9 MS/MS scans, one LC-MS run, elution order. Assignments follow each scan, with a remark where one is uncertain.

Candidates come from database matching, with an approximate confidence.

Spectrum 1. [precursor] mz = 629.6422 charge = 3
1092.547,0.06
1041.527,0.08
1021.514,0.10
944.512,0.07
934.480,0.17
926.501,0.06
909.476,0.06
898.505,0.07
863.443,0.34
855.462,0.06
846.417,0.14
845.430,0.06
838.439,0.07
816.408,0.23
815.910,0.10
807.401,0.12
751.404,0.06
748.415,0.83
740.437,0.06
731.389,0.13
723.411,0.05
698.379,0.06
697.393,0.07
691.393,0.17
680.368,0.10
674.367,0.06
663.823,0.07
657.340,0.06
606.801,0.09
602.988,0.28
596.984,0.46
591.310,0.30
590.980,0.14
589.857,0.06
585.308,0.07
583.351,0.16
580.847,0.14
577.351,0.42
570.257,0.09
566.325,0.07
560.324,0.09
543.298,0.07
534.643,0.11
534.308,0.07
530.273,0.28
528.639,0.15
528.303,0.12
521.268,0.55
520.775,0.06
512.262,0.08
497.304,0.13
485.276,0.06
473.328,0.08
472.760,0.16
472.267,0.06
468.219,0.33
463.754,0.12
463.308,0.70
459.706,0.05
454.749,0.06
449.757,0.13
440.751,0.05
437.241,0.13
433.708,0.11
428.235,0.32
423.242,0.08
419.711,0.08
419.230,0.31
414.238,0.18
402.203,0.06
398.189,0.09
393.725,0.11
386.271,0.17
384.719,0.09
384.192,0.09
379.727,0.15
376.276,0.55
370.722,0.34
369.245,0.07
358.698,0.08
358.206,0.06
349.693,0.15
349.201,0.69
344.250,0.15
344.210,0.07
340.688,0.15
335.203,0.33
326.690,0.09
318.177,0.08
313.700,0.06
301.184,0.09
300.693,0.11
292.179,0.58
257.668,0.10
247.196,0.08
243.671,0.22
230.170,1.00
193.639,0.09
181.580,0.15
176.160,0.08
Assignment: [TMT6plex]-RQS[Phospho]NASAN[Deamidated]GNNSK[TMT6plex] (probable, 90%)
Mass error: -0.1 ppm
Residues whose order the peaks leave open: S3-N4
Annotation: {"intact tag": 230.170, "y5": 748.415, "y2": 463.308, "b4-H3PO4^2+": 349.201, "b3-H3PO4^2+": 292.179, "b8-H3PO4^2+": 521.268, "y1": 376.276, "prec-H3PO4^3+": 596.984, "y3": 577.351, "y6": 863.443, "b6-H2O^2+": 468.219, "b6-H3PO4^2+": 428.235, "y4": 691.393, "b1": 386.271, "y7": 934.480, "b3-H3PO4": 583.351, "y6-NH3": 846.417, "y5-NH3": 731.389, "b2-NH3": 497.304, "b7-H3PO4^2+": 463.754, "b5^2+": 433.708, "b2^2+": 257.668, "y8": 1021.514, "b10-H3PO4^2+": 606.801, "b5-H3PO4^2+": 384.719, "b8^2+": 570.257, "b4^2+": 398.189, "y3-NH3": 560.324, "b1^2+": 193.639, "b8-H3PO4": 1041.527, "b11-H3PO4^2+": 663.823, "b4-H3PO4": 697.393, "b7-H3PO4": 926.501, "y4-NH3": 674.367, "y9": 1092.547, "y6-H2O": 845.430, "b6-H3PO4": 855.462}

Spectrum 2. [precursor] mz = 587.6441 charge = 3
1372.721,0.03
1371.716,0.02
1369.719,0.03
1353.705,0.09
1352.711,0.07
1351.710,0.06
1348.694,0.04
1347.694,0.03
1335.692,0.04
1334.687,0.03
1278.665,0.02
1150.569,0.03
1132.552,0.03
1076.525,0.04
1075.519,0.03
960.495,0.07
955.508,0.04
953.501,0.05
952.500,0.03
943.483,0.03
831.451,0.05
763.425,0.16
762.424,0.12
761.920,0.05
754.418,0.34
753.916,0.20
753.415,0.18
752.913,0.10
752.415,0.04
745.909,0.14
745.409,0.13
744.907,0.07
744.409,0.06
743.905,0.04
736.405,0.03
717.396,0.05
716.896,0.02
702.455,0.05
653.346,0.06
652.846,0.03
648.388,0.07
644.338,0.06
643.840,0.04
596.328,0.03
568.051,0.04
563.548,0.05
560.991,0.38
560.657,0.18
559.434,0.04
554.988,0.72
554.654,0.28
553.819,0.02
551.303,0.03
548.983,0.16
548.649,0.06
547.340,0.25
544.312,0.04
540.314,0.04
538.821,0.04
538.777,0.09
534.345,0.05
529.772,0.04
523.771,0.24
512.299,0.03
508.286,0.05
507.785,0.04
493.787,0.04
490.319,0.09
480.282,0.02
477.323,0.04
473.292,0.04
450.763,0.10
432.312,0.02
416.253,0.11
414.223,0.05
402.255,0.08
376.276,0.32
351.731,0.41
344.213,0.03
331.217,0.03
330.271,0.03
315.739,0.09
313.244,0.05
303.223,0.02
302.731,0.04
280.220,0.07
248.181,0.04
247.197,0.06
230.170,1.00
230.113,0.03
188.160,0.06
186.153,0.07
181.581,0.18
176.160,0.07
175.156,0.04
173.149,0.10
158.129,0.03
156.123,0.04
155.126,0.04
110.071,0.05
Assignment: [TMT6plex]-K[TMT6plex]DES[Phospho]NTGNK[TMT6plex] with an M+1 precursor (confident, 99%)
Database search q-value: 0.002
Residues whose order the peaks leave open: K1-D2
Annotation: {"intact tag": 230.170, "prec-H3PO4^3+ iso1": 554.988, "b2^2+": 351.731, "y1": 376.276, "prec-H3PO4^3+": 554.654, "y3": 547.340, "y5 iso1": 763.425, "y5-NH3": 745.409, "y5": 762.424, "b3^2+": 416.253, "b4-H3PO4^2+": 450.763, "y2": 490.319, "y7-H3PO4": 960.495, "y4": 648.388, "b8-H3PO4^2+ iso1": 644.338, "y6-H3PO4": 831.451, "b2": 702.455, "b5-H3PO4^2+ iso1": 508.286, "a1": 559.434, "b8-H3PO4^2+": 643.840, "y2-NH3": 473.292, "y8-H3PO4 iso1": 1076.525, "b5-H3PO4^2+": 507.785, "y8-H3PO4": 1075.519}

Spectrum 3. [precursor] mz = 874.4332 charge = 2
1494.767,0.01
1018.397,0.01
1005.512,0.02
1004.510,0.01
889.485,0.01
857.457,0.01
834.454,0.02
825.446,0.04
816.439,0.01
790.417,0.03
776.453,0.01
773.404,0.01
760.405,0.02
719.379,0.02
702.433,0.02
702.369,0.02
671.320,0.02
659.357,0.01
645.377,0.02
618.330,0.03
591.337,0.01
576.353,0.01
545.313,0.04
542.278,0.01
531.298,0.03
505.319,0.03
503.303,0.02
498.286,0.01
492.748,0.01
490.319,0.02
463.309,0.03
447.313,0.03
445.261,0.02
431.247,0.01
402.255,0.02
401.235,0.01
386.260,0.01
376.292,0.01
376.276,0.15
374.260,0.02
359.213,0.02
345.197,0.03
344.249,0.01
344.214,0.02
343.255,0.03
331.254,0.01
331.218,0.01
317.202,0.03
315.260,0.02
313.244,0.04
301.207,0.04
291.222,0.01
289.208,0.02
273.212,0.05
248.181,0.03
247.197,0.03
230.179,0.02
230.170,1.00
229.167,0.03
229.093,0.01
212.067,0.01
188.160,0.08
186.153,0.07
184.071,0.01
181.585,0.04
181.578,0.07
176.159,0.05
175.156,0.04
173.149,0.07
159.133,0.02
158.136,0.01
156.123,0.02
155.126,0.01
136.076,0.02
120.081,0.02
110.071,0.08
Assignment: [TMT6plex]-ATESTAVDS[Phospho]EAK[TMT6plex] with an M+1 precursor (confident, 99%)
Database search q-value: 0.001
Residues whose order the peaks leave open: none
Annotation: {"intact tag": 230.170, "y1": 376.276, "a1": 273.212, "b1": 301.207, "b3": 531.298, "b4": 618.330, "b6": 790.417, "y2": 447.313, "b2": 402.255, "b8 iso1": 1005.512, "a2": 374.260, "b5": 719.379, "y4-H3PO4": 645.377, "y5-H3PO4": 760.405, "a3": 503.303, "b8": 1004.510, "b7": 889.485, "y3": 576.353}

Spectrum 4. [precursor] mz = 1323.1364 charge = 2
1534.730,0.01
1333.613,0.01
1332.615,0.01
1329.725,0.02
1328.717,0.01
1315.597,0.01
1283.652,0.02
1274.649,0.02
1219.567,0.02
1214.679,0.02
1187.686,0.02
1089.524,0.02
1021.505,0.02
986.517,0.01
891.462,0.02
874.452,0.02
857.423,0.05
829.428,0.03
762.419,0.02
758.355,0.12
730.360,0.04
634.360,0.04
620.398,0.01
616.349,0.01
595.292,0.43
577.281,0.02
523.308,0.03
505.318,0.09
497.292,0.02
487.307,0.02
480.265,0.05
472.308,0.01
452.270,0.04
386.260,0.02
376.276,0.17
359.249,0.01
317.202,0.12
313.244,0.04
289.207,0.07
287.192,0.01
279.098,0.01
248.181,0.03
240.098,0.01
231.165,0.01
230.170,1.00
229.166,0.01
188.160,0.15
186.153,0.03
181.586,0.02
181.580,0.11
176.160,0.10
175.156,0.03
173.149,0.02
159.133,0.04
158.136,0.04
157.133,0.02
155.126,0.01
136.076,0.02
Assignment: [TMT6plex]-SYDYVK[TMT6plex]NES[Phospho]EEQEEK[TMT6plex] with an M+1 precursor (confident, 99%)
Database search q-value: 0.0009
Residues whose order the peaks leave open: E8-E10
Annotation: {"intact tag": 230.170, "b3": 595.292, "y1": 376.276, "b4": 758.355, "b1": 317.202, "y2": 505.318, "a1": 289.207, "b2": 480.265, "b5": 857.423, "a4": 730.360, "y3": 634.360, "a2": 452.270, "a5": 829.428, "b7 iso1": 1329.725, "y2-H2O": 487.307, "immonium Y": 136.076, "y4": 762.419, "y5": 891.462, "y7-H3PO4": 1089.524, "b3-H2O": 577.281, "b6": 1214.679, "b7": 1328.717, "y9-H3PO4 iso1": 1333.613, "int. K[TMT6plex]N": 472.308, "int. YVK[TMT6plex]": 620.398, "y3-H2O": 616.349, "int. YD": 279.098, "y9-H3PO4": 1332.615, "y1-NH3": 359.249}

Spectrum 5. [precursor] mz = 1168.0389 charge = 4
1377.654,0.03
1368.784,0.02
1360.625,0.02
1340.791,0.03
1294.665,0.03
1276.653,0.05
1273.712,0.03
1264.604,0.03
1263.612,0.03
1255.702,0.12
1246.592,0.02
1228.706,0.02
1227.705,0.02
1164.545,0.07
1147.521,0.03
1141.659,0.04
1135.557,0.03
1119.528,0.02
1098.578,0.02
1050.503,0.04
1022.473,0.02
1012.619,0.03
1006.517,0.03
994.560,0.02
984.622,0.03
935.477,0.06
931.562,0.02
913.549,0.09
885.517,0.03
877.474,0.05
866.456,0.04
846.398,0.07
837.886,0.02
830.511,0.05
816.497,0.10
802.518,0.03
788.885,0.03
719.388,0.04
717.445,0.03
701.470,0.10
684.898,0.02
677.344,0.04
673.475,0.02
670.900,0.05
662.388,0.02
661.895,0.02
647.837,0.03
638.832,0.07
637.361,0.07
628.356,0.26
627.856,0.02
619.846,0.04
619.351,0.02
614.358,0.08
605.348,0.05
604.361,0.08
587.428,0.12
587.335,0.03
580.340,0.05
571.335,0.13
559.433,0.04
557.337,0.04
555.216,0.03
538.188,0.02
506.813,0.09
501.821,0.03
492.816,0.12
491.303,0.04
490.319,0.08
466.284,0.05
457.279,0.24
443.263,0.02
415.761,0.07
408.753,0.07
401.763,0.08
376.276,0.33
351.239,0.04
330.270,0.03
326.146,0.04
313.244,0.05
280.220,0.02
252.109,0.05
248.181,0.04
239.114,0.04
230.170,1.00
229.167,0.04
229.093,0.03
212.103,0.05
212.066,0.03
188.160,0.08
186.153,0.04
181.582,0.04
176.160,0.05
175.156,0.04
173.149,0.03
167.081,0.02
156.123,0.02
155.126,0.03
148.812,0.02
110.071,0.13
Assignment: [TMT6plex]-K[TMT6plex]NET[Phospho]VENIPNNNDNNNDS[Phospho]SSNNK[TMT6plex]EEEC[Carbamidomethyl]LNNK[TMT6plex] with an M+1 precursor (possible, 40%); alternatively [TMT6plex]-K[TMT6plex]NET[Phospho]VENIPNNNDNNNDSSS[Phospho]NNK[TMT6plex]EEEC[Carbamidomethyl]LNNK[TMT6plex] with an M+1 precursor (unlikely, 30%); alternatively [TMT6plex]-K[TMT6plex]NET[Phospho]VENIPNNNDNNNDSS[Phospho]SNNK[TMT6plex]EEEC[Carbamidomethyl]LNNK[TMT6plex] with an M+1 precursor (unlikely, 30%)
Annotation for the first candidate: {"intact tag": 230.170, "y1": 376.276, "b7-H3PO4^2+": 628.356, "b4-H3PO4^2+": 457.279, "b6-H3PO4^2+": 571.335, "b1": 587.428, "b7-H3PO4": 1255.702, "b2": 701.470, "b4-H3PO4": 913.549, "b5-H3PO4^2+": 506.813, "y2": 490.319, "y3": 604.361, "b3^2+": 415.761, "b3": 830.511, "y5": 877.474, "a1": 559.433, "b2^2+": 351.239, "int. PNN": 326.146, "b7^2+": 677.344, "b6-H3PO4": 1141.659, "y6": 1006.517, "y4": 717.445, "b5-H3PO4": 1012.619, "int. PNNND": 555.216, "a3": 802.518, "y7": 1135.557, "y3-NH3": 587.335, "y8": 1264.604, "b8-H3PO4": 1368.784, "b8-H3PO4^2+": 684.898, "a2": 673.475, "y8-H2O": 1246.592}

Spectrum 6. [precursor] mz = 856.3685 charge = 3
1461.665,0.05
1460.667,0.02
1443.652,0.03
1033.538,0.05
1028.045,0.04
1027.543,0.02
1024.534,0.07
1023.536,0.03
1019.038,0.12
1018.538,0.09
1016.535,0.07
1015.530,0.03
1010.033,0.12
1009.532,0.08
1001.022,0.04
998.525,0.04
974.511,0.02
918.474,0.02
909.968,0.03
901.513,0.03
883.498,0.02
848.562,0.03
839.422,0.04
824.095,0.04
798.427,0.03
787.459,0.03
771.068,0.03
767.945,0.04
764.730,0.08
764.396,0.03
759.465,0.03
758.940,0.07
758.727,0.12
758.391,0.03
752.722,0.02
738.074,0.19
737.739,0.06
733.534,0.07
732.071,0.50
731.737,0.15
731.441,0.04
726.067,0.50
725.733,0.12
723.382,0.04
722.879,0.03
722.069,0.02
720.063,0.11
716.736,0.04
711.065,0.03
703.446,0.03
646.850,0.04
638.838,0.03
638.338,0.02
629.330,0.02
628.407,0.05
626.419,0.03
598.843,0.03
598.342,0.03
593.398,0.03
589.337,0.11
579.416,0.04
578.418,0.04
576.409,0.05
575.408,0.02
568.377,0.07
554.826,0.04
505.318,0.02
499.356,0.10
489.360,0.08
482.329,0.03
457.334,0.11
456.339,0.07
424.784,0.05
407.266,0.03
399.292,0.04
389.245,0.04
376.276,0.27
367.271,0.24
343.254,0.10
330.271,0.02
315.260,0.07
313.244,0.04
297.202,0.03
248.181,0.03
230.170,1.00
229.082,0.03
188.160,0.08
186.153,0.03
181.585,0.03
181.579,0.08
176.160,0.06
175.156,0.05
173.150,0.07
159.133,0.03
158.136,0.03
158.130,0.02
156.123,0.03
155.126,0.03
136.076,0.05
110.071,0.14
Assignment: [TMT6plex]-LRS[Phospho]YS[Phospho]T[Phospho]DS[Phospho]MEDK[TMT6plex]K[TMT6plex] (probable, 90%)
Mass error: -0.1 ppm
Residues whose order the peaks leave open: S3-S8, M9-E10
Annotation: {"intact tag": 230.170, "y1": 376.276, "y2^2+": 367.271, "y6-H3PO4^2+": 589.337, "b1": 343.254, "b2": 499.356, "b3-H3PO4": 568.377, "a1": 315.260, "y2": 733.534, "y3^2+": 424.784, "immonium Y": 136.076, "y5^2+": 554.826, "y7-H3PO4^2+": 646.850, "b4-H3PO4": 731.441, "b2-NH3": 482.329, "y3": 848.562}

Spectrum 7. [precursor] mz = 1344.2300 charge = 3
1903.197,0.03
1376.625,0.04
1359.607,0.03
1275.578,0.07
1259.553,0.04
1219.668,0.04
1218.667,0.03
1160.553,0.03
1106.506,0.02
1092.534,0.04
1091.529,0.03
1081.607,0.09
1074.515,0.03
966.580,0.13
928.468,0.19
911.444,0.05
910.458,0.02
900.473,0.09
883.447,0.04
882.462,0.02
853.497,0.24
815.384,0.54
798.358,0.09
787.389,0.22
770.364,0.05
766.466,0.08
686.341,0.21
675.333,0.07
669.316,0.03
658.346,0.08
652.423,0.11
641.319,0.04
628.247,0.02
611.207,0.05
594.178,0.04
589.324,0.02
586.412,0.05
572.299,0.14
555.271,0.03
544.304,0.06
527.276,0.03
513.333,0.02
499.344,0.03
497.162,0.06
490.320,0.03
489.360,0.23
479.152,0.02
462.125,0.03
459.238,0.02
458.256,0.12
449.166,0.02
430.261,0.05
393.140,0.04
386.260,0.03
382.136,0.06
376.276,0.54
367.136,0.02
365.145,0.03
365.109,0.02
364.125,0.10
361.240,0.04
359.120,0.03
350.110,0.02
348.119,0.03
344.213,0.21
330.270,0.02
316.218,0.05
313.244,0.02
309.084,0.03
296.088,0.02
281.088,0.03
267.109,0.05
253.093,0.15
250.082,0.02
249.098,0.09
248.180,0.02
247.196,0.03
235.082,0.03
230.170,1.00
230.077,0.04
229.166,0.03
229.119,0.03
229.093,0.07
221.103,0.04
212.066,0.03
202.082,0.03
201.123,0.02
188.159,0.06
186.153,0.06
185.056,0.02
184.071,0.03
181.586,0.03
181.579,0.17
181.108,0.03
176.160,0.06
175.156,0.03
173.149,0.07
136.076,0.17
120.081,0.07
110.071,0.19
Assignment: [TMT6plex]-NNNNEIYS[Phospho]DTC[Carbamidomethyl]SNNNFY[Phospho]NDEHDISNYLK[TMT6plex] with an M+1 precursor (possible, 50%); alternatively [TMT6plex]-NNNNEIYS[Phospho]DTC[Carbamidomethyl]S[Phospho]NNNFYNDEHDISNYLK[TMT6plex] with an M+1 precursor (unlikely, 35%); alternatively other (unlikely, 15%)
Annotation for the first candidate: {"intact tag": 230.170, "y1": 376.276, "b5": 815.384, "y5": 853.497, "y2": 489.360, "a5": 787.389, "b1": 344.213, "b4": 686.341, "immonium H": 110.071, "b6": 928.468, "immonium Y": 136.076, "int. HD": 253.093, "b3": 572.299, "y6": 966.580, "b2": 458.256, "y3": 652.423, "int. DEH-H2O": 364.125, "a6": 900.473, "b5-NH3": 798.358, "y7": 1081.607, "int. EH-H2O": 249.098, "y4": 766.466, "a4": 658.346, "immonium F": 120.081, "b9-H3PO4": 1275.578, "int. NN": 229.093, "int. DEH": 382.136, "int. DEHD": 497.162, "a3": 544.304, "a2": 430.261, "b6-NH3": 911.444, "a1": 316.218, "int. EH": 267.109, "b7 iso1": 1092.534, "b10-H3PO4": 1376.625, "y8 iso1": 1219.668, "int. ND": 230.077, "int. SN": 202.082, "int. SN-H2O": 184.071, "b7": 1091.529, "int. SNY": 365.145, "y8": 1218.667, "b3-NH3": 555.271, "int. NDE": 359.120, "b4-NH3": 669.316, "b8-H3PO4": 1160.553, "int. DI": 229.119, "int. IS": 201.123, "b6-H2O": 910.458}

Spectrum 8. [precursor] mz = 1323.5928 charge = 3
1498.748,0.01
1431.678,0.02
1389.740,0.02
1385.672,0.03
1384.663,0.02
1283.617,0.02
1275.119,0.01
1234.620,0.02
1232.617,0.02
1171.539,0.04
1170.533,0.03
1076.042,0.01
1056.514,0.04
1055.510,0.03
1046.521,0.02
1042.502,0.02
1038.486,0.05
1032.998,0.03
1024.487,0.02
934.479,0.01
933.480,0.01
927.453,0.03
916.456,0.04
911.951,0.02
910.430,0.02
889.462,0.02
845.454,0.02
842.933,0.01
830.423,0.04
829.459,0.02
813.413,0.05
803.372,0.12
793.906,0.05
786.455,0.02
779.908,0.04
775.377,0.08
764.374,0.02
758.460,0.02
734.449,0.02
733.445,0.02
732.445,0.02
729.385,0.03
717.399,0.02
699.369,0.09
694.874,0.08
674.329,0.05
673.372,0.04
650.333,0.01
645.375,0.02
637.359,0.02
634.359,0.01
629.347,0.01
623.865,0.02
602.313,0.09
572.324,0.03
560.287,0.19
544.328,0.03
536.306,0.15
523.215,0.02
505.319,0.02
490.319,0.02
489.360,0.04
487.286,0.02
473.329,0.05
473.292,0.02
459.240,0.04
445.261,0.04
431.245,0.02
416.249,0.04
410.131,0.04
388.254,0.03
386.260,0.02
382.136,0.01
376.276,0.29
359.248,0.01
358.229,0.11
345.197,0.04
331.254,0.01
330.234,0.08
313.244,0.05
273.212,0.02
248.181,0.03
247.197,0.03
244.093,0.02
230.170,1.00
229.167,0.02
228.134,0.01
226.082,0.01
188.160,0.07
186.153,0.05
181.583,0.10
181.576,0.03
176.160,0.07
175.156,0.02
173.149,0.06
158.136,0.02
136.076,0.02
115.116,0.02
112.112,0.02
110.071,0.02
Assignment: [TMT6plex]-QSDNEIK[TMT6plex]DS[Phospho]EPS[Phospho]S[Phospho]ENLLTLDQNNYC[Carbamidomethyl]K[TMT6plex] (likely, 80%); alternatively [TMT6plex]-QSDNEIK[TMT6plex]DS[Phospho]EPSS[Phospho]ENLLT[Phospho]LDQNNYC[Carbamidomethyl]K[TMT6plex] (unlikely, 10%); alternatively [TMT6plex]-QSDNEIK[TMT6plex]DS[Phospho]EPS[Phospho]SENLLT[Phospho]LDQNNYC[Carbamidomethyl]K[TMT6plex] (unlikely, 5%)
Annotation for the first candidate: {"intact tag": 230.170, "y1": 376.276, "b3": 560.287, "y2": 536.306, "b5": 803.372, "b1": 358.229, "y3": 699.369, "a5": 775.377, "a1": 330.234, "b8^2+": 694.874, "y4": 813.413, "b4": 674.329, "b10-H3PO4^2+": 793.906, "y6-NH3": 1038.486, "b6": 916.456, "y6 iso1": 1056.514, "y7 iso1": 1171.539, "b2": 445.261, "y6": 1055.510, "b9-H3PO4^2+": 729.385, "y7": 1170.533, "y9 iso1": 1385.672, "y5": 927.453, "b7^2+": 637.359, "y8": 1283.617, "y9": 1384.663, "immonium Y": 136.076, "y5-NH3": 910.430, "y1-NH3": 359.248}

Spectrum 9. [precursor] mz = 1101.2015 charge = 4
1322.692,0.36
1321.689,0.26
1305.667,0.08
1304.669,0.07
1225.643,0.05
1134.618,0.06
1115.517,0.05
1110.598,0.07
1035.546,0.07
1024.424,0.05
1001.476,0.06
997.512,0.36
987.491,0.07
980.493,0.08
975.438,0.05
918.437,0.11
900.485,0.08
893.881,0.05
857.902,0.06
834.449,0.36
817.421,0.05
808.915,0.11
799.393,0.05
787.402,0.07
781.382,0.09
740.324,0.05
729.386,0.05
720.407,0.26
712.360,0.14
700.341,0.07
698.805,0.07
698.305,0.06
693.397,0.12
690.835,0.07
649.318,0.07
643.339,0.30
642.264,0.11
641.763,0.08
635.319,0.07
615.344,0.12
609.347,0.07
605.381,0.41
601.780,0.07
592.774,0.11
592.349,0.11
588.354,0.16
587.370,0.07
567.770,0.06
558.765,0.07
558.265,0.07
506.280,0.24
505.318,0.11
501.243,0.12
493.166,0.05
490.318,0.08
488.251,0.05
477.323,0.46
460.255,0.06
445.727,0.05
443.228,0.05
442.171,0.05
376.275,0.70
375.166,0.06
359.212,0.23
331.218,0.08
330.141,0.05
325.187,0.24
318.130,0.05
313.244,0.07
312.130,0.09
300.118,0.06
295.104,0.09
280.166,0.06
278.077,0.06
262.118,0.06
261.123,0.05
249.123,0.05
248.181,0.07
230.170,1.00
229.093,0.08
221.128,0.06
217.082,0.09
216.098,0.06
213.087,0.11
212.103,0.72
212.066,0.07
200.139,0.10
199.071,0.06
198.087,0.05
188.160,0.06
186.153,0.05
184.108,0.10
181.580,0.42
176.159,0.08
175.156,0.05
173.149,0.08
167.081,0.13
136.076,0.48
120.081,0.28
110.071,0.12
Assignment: [TMT6plex]-EFHS[Phospho]SHT[Phospho]NS[Phospho]IT[Phospho]NGYTDTFNNTYPNIYNDQTK[TMT6plex] (unlikely, 10%); alternatively [TMT6plex]-EFHS[Phospho]SHT[Phospho]NS[Phospho]ITNGYTDT[Phospho]FNNTYPNIYNDQTK[TMT6plex] (unlikely, 10%); alternatively [TMT6plex]-EFHS[Phospho]SHT[Phospho]NS[Phospho]ITNGY[Phospho]TDTFNNTYPNIYNDQTK[TMT6plex] (unlikely, 5%); alternatively [TMT6plex]-EFHSS[Phospho]HT[Phospho]NS[Phospho]IT[Phospho]NGYTDTFNNTYPNIYNDQTK[TMT6plex] (unlikely, 5%); alternatively other (likely, 70%)
Annotation for the first candidate: {"intact tag": 230.170, "int. PN": 212.103, "y1": 376.275, "immonium Y": 136.076, "y2": 477.323, "y3": 605.381, "y9 iso1": 1322.692, "y5": 834.449, "y6": 997.512, "b3": 643.339, "immonium F": 120.081, "y4": 720.407, "y9": 1321.689, "int. PNI": 325.187, "b2": 506.280, "b1": 359.212, "y3-NH3": 588.354, "b4-H3PO4": 712.360, "a3": 615.344, "immonium H": 110.071, "int. PN-CO": 184.108, "int. TD": 217.082, "int. NNT-H2O": 312.130, "int. IT[Phospho]": 295.104, "int. NN": 229.093, "y9-NH3 iso1": 1305.667, "a1": 331.218, "y6-NH3": 980.493, "y9-NH3": 1304.669, "y7": 1110.598, "y3-H2O": 587.370, "int. TF-CO": 221.128, "int. TDT-H2O": 300.118, "int. NT": 216.098, "int. TD-H2O": 199.071, "int. YPN": 375.166, "int. FN": 262.118, "y5-NH3": 817.421, "int. NT-H2O": 198.087, "b5-H3PO4": 799.393, "int. NNT": 330.141, "int. TF": 249.123, "int. YPNI": 488.251, "int. YP": 261.123, "int. TDT": 318.130}

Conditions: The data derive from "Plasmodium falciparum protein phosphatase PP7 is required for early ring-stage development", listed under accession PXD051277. Source organism: Plasmodium falciparum 3D7. Sample conditions: strain: 3D7 DiCre PP7-HA:loxP; material: schizonts (saponin-lysed parasite pellet); medium: RPMI 1640 with Albumax II in human erythrocytes; extract: SMOAC phosphopeptide enrichment, basic reversed-phase fractionation; tmt channels: vehicle (DMSO) vs rapamycin-induced PP7 disruption, 5 each; fraction: fraction 4. The digestion used trypsin. Tandem mass spectra were obtained on Orbitrap Eclipse by means of HCD fragmentation.